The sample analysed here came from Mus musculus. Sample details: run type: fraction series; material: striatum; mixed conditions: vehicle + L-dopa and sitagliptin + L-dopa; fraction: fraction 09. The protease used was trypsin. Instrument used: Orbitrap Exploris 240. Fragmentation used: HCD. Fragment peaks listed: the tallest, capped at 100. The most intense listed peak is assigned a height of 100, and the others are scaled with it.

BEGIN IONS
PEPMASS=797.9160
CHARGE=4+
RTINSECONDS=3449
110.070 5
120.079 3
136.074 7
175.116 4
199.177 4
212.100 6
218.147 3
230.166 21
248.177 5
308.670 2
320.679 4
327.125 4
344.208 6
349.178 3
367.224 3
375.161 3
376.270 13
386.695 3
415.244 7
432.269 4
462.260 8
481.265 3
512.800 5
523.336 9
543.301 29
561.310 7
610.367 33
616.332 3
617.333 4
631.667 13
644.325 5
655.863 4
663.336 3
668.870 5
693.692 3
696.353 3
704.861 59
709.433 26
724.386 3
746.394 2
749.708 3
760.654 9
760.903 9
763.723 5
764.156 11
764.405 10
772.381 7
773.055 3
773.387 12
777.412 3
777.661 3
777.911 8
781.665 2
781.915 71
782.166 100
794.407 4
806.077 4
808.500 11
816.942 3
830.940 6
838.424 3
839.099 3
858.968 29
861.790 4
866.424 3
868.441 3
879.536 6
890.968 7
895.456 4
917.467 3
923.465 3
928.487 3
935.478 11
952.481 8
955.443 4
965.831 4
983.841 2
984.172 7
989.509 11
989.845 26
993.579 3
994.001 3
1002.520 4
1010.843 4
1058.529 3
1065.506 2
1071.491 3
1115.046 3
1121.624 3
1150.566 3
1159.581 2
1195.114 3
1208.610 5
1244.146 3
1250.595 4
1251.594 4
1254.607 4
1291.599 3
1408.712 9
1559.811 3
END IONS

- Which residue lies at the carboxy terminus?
  The residue is lysine (K).

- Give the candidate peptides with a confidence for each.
  (+229.16)-NAQPPIRDATDLRENM(+15.99)QNAVVSFK(+229.16)
Probability: 99%
Other possibilities: none close

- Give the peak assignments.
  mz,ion
120.079,immonium F
230.166,tag ion
344.208,b1
376.270,y1
415.244,b2
523.336,y2
543.301,b3
561.310,b8++
610.367,y3
696.353,b11-NH3++
704.861,b11++
709.433,y4
781.915,precursor-CH4SO++++
782.166,precursor-CH4SO++++ 13C
808.500,y5
830.940,b13-NH3++
858.968,y13-CH4SO++
879.536,y6
890.968,y13++
895.456,b14-NH3++
952.481,b15-NH3++
993.579,y7
1408.712,b11

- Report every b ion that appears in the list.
  b1, b2, b3, b8 and b11.

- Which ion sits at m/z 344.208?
  Peak m/z 344.208 -> b1: the first residue (N), charge 1+.